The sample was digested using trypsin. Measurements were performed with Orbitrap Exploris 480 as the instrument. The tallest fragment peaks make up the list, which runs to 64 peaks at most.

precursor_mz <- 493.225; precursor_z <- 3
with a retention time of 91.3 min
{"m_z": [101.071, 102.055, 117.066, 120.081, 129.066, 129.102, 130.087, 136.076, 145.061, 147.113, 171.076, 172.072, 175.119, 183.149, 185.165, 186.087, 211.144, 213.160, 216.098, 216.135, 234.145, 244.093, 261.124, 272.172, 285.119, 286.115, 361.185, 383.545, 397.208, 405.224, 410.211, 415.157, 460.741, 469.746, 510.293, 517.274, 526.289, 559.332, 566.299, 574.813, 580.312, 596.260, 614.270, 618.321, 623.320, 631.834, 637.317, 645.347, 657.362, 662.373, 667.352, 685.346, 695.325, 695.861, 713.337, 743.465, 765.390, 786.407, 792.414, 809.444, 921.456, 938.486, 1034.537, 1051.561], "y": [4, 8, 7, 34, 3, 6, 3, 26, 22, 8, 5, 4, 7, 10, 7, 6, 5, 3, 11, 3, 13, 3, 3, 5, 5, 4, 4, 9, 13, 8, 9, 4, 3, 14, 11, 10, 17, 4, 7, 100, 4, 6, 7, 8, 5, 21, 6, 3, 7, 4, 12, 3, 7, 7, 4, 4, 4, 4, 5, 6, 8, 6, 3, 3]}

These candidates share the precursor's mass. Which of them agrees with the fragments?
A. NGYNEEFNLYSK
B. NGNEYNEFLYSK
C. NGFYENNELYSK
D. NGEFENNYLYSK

Choice B (NGNEYNEFLYSK).

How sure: high, 99%
Fragment assignments:
  102.055 immonium E
  120.081 immonium F
  129.102 y1-H2O
  130.087 y1-NH3
  136.076 immonium Y
  147.113 y1
  172.072 b2
  216.135 y2-H2O
  234.145 y2
  286.115 b3
  397.208 y3
  415.157 b4
  510.293 y4
  657.362 y5
  786.407 y6
Apparently also in the isolation window: SGANPLEFYARPR (3+), giving b2 145.061, y1 175.119, b3 216.098, y2 272.172, y5 662.373, y6 809.444, y7 938.486